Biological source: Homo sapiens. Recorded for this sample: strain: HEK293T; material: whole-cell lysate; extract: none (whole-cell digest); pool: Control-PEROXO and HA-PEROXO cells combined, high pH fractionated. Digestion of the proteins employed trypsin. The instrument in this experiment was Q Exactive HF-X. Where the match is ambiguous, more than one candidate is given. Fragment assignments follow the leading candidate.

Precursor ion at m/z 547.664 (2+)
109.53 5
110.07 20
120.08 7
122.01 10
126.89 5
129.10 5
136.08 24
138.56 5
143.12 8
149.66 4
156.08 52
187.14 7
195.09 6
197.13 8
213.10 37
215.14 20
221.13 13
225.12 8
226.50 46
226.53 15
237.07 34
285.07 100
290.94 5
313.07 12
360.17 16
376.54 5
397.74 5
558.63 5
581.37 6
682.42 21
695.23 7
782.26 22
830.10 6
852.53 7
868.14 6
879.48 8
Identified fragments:
110.07,imm(H)
120.08,imm(F)
122.01,a_1
136.08,imm(Y)
156.08,y_1
195.09,y_2-H2O
213.10,y_2
285.07,a_2
313.07,b_2
360.17,y_3
695.23,y_6
782.26,y_7
Best candidate: C(mmts)YSC(mmts)GEFGH
How sure: 0.99
Other candidates: none in contention
Modified residues: methylthio (MMTS) blocking on C1 and methylthio (MMTS) blocking on C4 | Calculated mass: 1093.3126 Da | Share of listed intensity explained: 55% | Backbone bonds with an ion: 5 of 8 | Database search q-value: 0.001 | Organism: Homo sapiens | Measured neutral mass: 1093.313 Da | Peptide ends: one end was not made by the enzyme | Stretches of unproven order: C1-Y2, C4-E6